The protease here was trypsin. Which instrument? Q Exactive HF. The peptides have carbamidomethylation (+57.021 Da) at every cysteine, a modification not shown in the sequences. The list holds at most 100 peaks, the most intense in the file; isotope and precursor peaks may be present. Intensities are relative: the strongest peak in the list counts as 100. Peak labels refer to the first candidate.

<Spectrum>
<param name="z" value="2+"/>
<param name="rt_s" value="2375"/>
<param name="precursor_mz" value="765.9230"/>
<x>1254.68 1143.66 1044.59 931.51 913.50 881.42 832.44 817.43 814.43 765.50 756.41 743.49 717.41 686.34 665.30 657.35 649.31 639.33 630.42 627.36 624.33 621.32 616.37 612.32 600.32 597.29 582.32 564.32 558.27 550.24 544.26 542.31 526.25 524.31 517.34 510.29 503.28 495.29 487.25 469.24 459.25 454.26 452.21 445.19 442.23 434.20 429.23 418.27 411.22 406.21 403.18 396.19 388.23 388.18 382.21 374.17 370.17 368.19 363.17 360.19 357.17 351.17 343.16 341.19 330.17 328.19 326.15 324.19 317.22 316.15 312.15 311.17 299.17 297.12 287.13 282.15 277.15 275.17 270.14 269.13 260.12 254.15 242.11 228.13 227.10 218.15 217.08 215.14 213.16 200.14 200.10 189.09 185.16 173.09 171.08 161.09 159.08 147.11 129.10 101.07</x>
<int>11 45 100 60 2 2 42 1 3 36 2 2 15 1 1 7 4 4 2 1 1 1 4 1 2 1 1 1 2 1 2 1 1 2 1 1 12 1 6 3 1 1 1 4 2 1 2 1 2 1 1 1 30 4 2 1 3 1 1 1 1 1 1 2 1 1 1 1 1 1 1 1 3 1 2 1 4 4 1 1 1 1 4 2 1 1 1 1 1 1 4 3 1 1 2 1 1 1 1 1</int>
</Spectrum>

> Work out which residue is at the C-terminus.
It is lysine (K).

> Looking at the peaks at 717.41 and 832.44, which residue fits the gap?
The gap comes to 115.03. The residue that fits is aspartate (D), residue mass 115.03.

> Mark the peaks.
101.07: imm Q; 129.10: y1-H2O; 147.11: y1; 159.08: int. SA; 161.09: a2; 171.08: b2-H2O; 185.16: int. VL-CO; 189.09: b2; 200.10: int. AQ; 200.14: y2-H2O; 213.16: int. VL; 215.14: int. TI; 217.08: int. DT; 218.15: y2; 228.13: int. QV; 242.11: b3-H2O; 260.12: b3; 269.13: int. SAQ-H2O; 275.17: y3; 287.13: int. SAQ; 299.17: int. AQV; 312.15: int. DTI-H2O; 316.15: int. VDT; 328.19: int. LVD; 330.17: int. DTI; 357.17: int. DLGA; 360.19: a4; 370.17: b4-H2O; 388.18: b4; 429.23: int. LVDT; 445.19: int. DTID; 459.25: a5; 469.24: b5-H2O; 487.25: b5; 503.28: y5; 582.32: b6-H2O; 616.37: y6; 627.36: y12-H2O++; 717.41: y7; 814.43: b8; 832.44: y8; 913.50: y9-H2O; 931.51: y9; 1044.59: y10; 1143.66: y11; 1254.68: y12-NH3

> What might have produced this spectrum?
TSAQVLVDTIDLGAK
Chance of being right: 99%

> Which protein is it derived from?
3-hydroxyacyl-CoA dehydrogenase (PPAR00522_LOCUS4198, A0A7S0UTE4, Polytomella parva), residues 467 to 481.

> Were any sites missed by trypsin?
There are none.

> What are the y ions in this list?
y1, y2, y3, y5, y6, y7, y8, y9, y10 and y11.